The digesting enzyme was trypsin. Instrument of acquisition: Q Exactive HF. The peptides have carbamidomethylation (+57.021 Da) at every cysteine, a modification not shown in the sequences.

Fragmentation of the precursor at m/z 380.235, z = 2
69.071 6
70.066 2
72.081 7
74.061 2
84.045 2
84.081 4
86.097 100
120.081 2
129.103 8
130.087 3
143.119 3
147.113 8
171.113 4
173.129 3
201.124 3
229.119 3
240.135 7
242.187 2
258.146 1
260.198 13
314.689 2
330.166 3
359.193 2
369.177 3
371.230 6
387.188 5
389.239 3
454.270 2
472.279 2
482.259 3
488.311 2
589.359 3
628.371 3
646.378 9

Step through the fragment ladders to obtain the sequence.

Charge 2+ and m/z 380.235 put the neutral mass of the precursor at 758.455 Da.

In the y series, reading runs from the C-terminus and begins at water plus a proton (19.018):
y1 147.113: +128.095 = K
y2 260.198: +113.085 = L/I
y3 389.239: +129.041 = E
y4 488.311: +99.072 = V
y5 589.359: +101.048 = T
y6 646.378: +57.019 = G
Beyond the last y ion, up to the whole peptide (MH+): 113.08 = L/I

For the b series, read from the N-terminus and start from a proton (1.007):
b2 171.113: +170.106 = a gap, perhaps A + V, or G + L/I
b4 371.230: +200.117 = a gap, perhaps L/I + S, or T + V
Going from the last b ion to the whole peptide (MH+ minus water): 370.22 = a gap (residues unknown)

IGTVELK, calculated mass 758.454 Da, is the peptide that was matched. The steps do not tell L from I, so the letters chosen there are not shown by the ladders.

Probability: 0.99
Peak annotations: 147.113 [y1]; 260.198 [y2]; 389.239 [y3]; 488.311 [y4]; 589.359 [y5]; 646.378 [y6]; 171.113 [b2]; 371.230 [b4]; 129.103 [y1-H2O]; 130.087 [y1-NH3]; 242.187 [y2-H2O]; 628.371 [y6-H2O]; 314.689 [y6-H2O²⁺]; 482.259 [b5-H2O]; 143.119 [a2]; 173.129 [internal TV-CO]; 201.124 [internal TV]; 229.119 [internal VE]; 240.135 [internal GTV-H2O]; 258.146 [internal GTV]; 330.166 [internal TVE]; 387.188 [internal GTVE]; 72.081 [V immonium]; 74.061 [T immonium]; 84.045 [E-H2O immonium]; 84.081 [K-NH3 immonium]; 86.097 [L/I immonium]